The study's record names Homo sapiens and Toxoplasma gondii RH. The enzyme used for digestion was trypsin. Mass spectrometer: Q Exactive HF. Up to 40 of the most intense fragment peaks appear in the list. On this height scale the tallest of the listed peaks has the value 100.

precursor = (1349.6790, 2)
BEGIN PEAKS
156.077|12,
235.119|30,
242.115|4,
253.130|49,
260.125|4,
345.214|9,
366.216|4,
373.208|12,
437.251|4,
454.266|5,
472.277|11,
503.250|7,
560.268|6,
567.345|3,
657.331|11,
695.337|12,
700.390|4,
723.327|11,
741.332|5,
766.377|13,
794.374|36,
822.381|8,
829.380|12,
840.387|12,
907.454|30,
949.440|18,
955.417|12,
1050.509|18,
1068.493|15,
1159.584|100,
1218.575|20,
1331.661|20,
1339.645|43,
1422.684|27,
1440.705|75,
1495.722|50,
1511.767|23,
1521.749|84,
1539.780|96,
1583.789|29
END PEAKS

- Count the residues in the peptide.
  It has 26 residues.

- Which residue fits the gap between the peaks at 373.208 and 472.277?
  Difference 99.069, in line with valine (V) (residue mass 99.068).

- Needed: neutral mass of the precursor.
  Take the m/z, subtract 1.00728, multiply what remains by 2, and you get 2697.343 Da.

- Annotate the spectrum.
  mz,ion
156.077,y1 +H
253.130,y2 +P
366.216,y3 +L
437.251,y4 +A
657.331,y6 +GY
949.440,y8 +YE
1159.584,y10 +PI
1583.789,y14
260.125,b3 +TTG
373.208,b4 +I
472.277,b5 +V
700.390,b7 +LD
1339.645,b14
1440.705,b15 +T
1539.780,b16 +V
235.119,y2-H2O
242.115,b3-H2O
454.266,b5-H2O
567.345,b6-H2O
1422.684,b15-H2O
1521.749,b16-H2O
345.214,a4
1511.767,a16
503.250,internal PIYE
560.268,internal PIYEG

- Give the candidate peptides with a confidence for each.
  {"TTGIVLDSGDGVSHTVPIYEGYALPH": "very high"}